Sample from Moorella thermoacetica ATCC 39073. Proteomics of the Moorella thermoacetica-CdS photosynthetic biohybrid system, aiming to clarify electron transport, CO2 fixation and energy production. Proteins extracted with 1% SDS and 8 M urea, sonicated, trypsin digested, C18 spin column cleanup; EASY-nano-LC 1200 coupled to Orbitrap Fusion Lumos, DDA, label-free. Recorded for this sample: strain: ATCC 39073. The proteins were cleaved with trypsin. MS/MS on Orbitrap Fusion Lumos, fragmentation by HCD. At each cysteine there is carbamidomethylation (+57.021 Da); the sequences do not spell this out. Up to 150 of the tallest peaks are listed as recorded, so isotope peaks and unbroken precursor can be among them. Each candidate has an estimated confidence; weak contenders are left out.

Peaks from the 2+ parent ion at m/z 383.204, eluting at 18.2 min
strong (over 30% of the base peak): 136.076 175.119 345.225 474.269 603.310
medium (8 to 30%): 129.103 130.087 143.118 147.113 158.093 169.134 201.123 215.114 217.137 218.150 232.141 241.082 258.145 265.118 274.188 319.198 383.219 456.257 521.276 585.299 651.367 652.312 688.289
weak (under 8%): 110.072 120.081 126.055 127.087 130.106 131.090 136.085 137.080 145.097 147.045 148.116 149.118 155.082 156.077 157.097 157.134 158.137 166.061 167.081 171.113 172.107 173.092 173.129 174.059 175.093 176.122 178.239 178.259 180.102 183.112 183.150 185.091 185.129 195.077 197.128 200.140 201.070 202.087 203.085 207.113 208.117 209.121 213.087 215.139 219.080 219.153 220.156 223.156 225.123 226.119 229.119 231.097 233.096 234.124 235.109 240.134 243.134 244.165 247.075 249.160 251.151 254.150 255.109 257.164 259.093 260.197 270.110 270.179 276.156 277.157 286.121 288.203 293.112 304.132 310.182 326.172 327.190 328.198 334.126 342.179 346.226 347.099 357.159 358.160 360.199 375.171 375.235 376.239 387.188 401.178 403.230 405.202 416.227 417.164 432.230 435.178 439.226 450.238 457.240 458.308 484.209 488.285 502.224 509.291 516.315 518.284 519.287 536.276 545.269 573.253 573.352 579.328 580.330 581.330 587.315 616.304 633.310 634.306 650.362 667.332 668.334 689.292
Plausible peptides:
#1 IMAMTAK - probable, 90%
Elemental formula: C32H60N8O9S2; Calculated mass: 764.3925 Da
Fragment matches: y1-H2O at 129.10 | y1-NH3 at 130.09 | y1-H2O 13C at 130.11 | y1-NH3 13C at 131.09 | y1 at 147.11 | y1 13C at 148.12 | y2-H2O at 200.14 | y2-NH3 at 201.12 | a2 at 217.14 | y2 at 218.15 | y2 13C at 219.15 | y3 at 319.20 | y4-H2O at 432.23 | y4 at 450.24 | y5 at 521.28 | y6 at 652.31